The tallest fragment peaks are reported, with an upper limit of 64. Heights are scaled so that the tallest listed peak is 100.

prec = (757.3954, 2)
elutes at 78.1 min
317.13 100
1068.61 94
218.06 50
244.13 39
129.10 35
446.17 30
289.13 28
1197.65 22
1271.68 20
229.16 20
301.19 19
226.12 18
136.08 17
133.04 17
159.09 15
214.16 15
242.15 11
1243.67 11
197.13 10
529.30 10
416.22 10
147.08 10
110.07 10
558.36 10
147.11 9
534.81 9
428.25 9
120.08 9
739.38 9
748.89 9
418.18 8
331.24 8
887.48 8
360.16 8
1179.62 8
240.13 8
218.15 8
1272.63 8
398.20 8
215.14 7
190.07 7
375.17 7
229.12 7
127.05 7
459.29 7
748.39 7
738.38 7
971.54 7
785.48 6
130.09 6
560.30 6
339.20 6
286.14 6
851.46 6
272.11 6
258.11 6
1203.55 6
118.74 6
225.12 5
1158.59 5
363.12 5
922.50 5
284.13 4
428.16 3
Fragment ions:
147.11,y1
218.15,y2
331.24,y3
459.29,y4
558.36,y5
785.48,y7
1068.61,y10
534.81,y10(2+)
1197.65,y11
218.06,b2
317.13,b3
446.17,b4
129.10,y1-H2O
130.09,y1-NH3
428.16,b4-H2O
133.04,a1
190.07,a2
289.13,a3
418.18,a4
748.39,parent-H2O(2+)
214.16,internal QL-CO
229.12,internal VE
242.15,internal QL
258.11,internal EQ
286.14,internal GVE
748.89,parent-H2O(2+) iso1
Top hit: C(cam)GVEPGEQVVQLAK (confidence 99%)
PTMs: carbamidomethylation on C1; Molecular formula: C64H108N18O22S; Calculated monoisotopic mass: 1512.7606 Da; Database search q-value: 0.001; Protein match: D-serine dehydratase-like domain-containing protein (NEMVEDRAFT_v1g216488, A7SRW6); Organism: Nematostella vectensis; Residues the ladder does not order: C1-G2, P5-E7, Q8-V9

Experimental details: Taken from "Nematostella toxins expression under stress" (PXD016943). The sample was sourced from Nematostella vectensis. The digest was prepared with trypsin. MS instrument: Q Exactive | fragmentation: HCD.